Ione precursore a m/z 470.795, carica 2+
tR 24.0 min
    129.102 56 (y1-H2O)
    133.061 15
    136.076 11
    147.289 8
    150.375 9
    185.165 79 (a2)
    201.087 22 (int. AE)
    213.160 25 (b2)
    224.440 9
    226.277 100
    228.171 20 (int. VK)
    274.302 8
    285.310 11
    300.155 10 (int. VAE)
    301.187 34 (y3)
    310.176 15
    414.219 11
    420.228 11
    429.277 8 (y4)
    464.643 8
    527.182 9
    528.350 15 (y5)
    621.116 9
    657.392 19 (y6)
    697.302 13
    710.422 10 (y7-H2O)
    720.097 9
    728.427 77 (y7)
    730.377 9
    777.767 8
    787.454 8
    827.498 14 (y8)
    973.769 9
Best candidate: IVAEVKPGK - 99%
Theoretical neutral mass: 939.5753 Da; Explained intensity: 57%; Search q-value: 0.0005; Measured neutral mass: 939.575 Da

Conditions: The study's record names Synechocystis sp. PCC 6803 and Chlamydomonas reinhardtii. Proteolytic enzyme: trypsin. Fragment ions were generated by HCD.